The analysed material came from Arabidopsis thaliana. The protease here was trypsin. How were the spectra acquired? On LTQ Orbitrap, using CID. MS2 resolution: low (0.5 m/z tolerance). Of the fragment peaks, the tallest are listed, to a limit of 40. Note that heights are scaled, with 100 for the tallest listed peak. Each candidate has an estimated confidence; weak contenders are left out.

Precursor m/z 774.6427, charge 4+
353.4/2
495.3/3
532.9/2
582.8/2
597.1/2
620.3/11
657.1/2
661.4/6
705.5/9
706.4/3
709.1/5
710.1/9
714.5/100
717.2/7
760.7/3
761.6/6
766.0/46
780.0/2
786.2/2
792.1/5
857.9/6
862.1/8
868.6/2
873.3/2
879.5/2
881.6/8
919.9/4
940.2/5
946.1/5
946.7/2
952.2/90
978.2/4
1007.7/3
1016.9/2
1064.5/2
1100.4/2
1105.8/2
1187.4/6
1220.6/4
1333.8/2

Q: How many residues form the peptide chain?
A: Residues: 27.

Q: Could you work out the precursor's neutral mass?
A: Evaluating 4 × (m/z − 1.00728) gives 3094.542 Da.

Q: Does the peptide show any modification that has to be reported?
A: No, there is none to report.

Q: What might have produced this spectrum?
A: ELPDANTRPEDLWAAHSKPVYPLPHNK 0.99

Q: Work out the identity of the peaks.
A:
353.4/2 [unknown]
495.3/3 [y4]
532.9/2 [y9^2]
582.8/2 [unknown]
597.1/2 [unknown]
620.3/11 [unknown]
657.1/2 [unknown]
661.4/6 [unknown]
705.5/9 [y6]
706.4/3 [y6 M+1]
709.1/5 [y12^2]
710.1/9 [unknown]
714.5/100 [unknown]
717.2/7 [unknown]
760.7/3 [unknown]
761.6/6 [unknown]
766.0/46 [unknown]
780.0/2 [unknown]
786.2/2 [unknown]
792.1/5 [unknown]
857.9/6 [unknown]
862.1/8 [unknown]
868.6/2 [unknown]
873.3/2 [y15^2]
879.5/2 [b8-H2O]
881.6/8 [unknown]
919.9/4 [unknown]
940.2/5 [unknown]
946.1/5 [unknown]
946.7/2 [unknown]
952.2/90 [y25^3 or b17^2]
978.2/4 [unknown]
1007.7/3 [b18-H2O^2]
1016.9/2 [unknown]
1064.5/2 [unknown]
1100.4/2 [unknown]
1105.8/2 [unknown]
1187.4/6 [unknown]
1220.6/4 [b11-H2O]
1333.8/2 [unknown]

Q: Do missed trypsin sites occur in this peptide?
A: Missed sites: 0.

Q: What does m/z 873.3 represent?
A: For m/z 873.3, the assignment is y15^2: the last 15 residues (WAAHSKPVYPLPHNK), charge 2+.

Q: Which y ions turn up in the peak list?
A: y4, y6, y9, y12 and y15.